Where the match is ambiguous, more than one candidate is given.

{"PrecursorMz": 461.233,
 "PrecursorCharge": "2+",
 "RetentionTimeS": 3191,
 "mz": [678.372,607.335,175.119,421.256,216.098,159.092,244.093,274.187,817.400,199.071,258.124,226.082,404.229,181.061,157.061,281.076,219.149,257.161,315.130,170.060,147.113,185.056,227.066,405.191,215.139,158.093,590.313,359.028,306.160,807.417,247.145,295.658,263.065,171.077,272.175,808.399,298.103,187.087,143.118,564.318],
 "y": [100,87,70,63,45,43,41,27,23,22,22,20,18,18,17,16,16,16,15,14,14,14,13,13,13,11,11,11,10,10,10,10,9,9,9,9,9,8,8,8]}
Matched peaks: 175.119 y1 +R | 274.187 y2 +V | 421.256 y3 +F | 607.335 y4 +W | 678.372 y5 +A | 807.417 y6 +E | 244.093 b2 +NE | 315.130 b3 +A | 158.093 y1-NH3 | 257.161 y2-NH3 | 404.229 y3-NH3 | 590.313 y4-NH3 | 295.658 y4-NH3++ | 226.082 b2-H2O | 227.066 b2-NH3 | 298.103 b3-NH3 | 216.098 a2 | 219.149 internal FV-CO | 247.145 internal FV | 258.124 internal AW | 405.191 internal AWF | 159.092 Imm-W
Call: NEAWFVR
Estimated confidence: 99%
Mods: none
Elemental formula: C43H60N12O11
Calculated mass: 920.4505 Da
Organism: Equus caballus

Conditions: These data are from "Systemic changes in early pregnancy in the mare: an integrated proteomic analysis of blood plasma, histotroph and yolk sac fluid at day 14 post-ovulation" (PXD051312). Derived from Equus caballus. Digestion protease: trypsin. Dissociation method: HCD.